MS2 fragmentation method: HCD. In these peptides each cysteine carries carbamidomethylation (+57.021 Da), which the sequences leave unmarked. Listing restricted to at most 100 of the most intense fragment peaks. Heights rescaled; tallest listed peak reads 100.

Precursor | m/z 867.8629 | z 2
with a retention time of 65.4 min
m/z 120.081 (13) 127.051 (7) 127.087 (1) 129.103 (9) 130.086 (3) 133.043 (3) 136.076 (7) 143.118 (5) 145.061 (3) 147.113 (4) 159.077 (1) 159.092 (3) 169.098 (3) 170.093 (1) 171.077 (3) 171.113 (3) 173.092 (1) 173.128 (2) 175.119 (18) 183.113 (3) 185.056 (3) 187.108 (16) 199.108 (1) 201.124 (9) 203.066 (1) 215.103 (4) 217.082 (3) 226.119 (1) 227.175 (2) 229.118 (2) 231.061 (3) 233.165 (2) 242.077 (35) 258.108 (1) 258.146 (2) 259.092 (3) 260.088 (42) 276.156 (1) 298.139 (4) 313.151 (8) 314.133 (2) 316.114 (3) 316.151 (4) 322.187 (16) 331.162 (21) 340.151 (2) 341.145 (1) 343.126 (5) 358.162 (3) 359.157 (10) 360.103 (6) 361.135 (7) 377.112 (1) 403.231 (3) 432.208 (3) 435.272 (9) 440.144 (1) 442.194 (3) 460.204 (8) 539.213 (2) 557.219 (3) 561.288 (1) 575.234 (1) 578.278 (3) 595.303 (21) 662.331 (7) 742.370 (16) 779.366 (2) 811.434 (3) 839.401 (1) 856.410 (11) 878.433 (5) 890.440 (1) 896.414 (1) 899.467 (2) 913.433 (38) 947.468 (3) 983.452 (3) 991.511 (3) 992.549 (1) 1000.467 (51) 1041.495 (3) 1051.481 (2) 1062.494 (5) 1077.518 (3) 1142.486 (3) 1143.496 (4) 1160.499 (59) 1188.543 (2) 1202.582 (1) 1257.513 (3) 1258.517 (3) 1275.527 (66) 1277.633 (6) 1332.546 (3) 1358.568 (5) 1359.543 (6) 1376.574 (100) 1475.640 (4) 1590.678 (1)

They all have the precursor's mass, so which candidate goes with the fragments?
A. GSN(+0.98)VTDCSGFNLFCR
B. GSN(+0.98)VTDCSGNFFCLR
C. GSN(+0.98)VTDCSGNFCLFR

It's C: GSN(+0.98)VTDCSGNFCLFR.

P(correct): 99%
Matched peaks:
120.081	immonium F
127.051	b2-H2O
133.043	immonium C(cam)
145.061	b2
173.128	int. VT-CO
175.119	y1
183.113	int. VT-H2O
185.056	int. SN(+0.98)-H2O
187.108	int. N(+0.98)V-CO
201.124	int. VT
203.066	int. SN(+0.98)
215.103	int. N(+0.98)V
217.082	int. TD
242.077	b3-H2O
260.088	b3
298.139	int. N(+0.98)VT-H2O
316.151	int. N(+0.98)VT
322.187	y2
331.162	a4
341.145	b4-H2O
359.157	b4
377.112	int. TDC
432.208	a5
435.272	y3
442.194	b5-H2O
460.204	b5
557.219	b6-H2O
575.234	b6
578.278	y4-NH3
595.303	y4
742.370	y5
856.410	y6
896.414	y7-NH3
913.433	y7
1000.467	y8
1142.486	y9-H2O
1143.496	y9-H2O M+1
1160.499	y9
1257.513	y10-H2O
1258.517	y10-H2O M+1
1275.527	y10
1358.568	y11-H2O
1359.543	y11-NH3
1376.574	y11
1475.640	y12
1590.678	y13